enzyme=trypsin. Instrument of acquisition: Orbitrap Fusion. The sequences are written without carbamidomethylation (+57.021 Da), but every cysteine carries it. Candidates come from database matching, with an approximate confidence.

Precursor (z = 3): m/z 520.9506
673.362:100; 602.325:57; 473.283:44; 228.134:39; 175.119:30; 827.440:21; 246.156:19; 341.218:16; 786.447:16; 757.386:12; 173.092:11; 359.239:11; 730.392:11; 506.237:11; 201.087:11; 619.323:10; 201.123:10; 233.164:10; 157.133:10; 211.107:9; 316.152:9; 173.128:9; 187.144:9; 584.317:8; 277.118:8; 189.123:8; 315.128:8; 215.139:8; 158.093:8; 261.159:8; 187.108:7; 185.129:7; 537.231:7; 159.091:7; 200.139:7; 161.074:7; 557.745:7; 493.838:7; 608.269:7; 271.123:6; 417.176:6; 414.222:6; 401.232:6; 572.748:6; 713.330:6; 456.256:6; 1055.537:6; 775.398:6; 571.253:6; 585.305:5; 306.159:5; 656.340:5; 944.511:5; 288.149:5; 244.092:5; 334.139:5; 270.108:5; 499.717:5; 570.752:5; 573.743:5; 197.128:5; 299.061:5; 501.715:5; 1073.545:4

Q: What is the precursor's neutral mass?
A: The neutral mass is 1559.830 Da, from (m/z − 1.00728) × 3.

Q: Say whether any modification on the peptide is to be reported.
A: No reportable modification.

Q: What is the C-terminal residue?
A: R, arginine.

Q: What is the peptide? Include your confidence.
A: VQLFEGTIAENIAR
Assignment confidence: 0.99

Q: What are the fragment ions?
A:
m/z 673.362: y6+
m/z 602.325: y5+
m/z 473.283: y4+
m/z 228.134: b2+
m/z 175.119: y1+
m/z 246.156: y2+
m/z 341.218: b3+
m/z 786.447: y7+
m/z 757.386: b7-H2O+
m/z 173.092: internal AE-CO
m/z 359.239: y3+
m/z 201.087: internal AE
m/z 233.164: internal LF-CO
m/z 157.133: internal IA-CO
m/z 211.107: b2-NH3+
m/z 187.144: internal TI-CO
m/z 584.317: y5-H2O+
m/z 277.118: internal FE
m/z 315.128: internal AEN
m/z 215.139: internal TI
m/z 158.093: y1-NH3+
m/z 261.159: internal LF
m/z 185.129: internal IA
m/z 200.139: a2+
m/z 456.256: y4-NH3+
m/z 1055.537: y10-H2O+
m/z 775.398: b7+
m/z 656.340: b6-H2O+
m/z 944.511: y9+
m/z 244.092: internal EN
m/z 334.139: internal FEG
m/z 197.128: internal TI-H2O